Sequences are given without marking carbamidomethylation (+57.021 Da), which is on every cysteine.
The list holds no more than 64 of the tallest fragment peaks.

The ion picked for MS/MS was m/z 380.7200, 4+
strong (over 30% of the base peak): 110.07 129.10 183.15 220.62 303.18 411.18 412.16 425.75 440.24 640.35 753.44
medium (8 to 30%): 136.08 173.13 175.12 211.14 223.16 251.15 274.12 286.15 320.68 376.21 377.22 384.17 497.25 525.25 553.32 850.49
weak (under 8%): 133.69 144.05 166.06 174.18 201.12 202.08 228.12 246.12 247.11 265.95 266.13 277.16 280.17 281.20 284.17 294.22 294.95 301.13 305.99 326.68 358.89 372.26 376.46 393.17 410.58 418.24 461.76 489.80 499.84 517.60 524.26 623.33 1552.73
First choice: QYHIKPLSLHQR
Reliability: confident, 99%
Alternatives: none
PTMs: none; Calculated mass: 1518.8419 Da; Bond coverage: 8 of 11; Residues whose order the peaks leave open: Q1-I4
Assignments: imm H = 110.07, imm Y = 136.08, LS-CO internal = 173.13, y1 = 175.12, PL-CO internal = 183.15, LS internal = 201.12, PL internal = 211.14, y3²⁺ = 220.62, HI-CO internal = 223.16, HI internal = 251.15, HQ internal = 266.13, b2-H2O = 274.12, y4²⁺ = 277.16, y7³⁺ = 284.17, y2-NH3 = 286.15, YH internal = 301.13, y2 = 303.18, y5²⁺ = 320.68, b5-H2O²⁺ = 326.68, precursor-H2O⁴⁺ = 376.21, precursor-NH3⁴⁺ = 376.46, y6²⁺ = 377.22, b3-H2O = 411.18, b3-NH3 = 412.16, y7²⁺ = 425.75, y3 = 440.24, y8²⁺ = 489.80, b4-H2O = 524.26, b4-NH3 = 525.25, y4 = 553.32, y5-NH3 = 623.33, y5 = 640.35, y6 = 753.44, y7 = 850.49

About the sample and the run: Origin (species): Homo sapiens. The protein sample was treated with trypsin for digestion. Tandem mass spectra were obtained by HCD.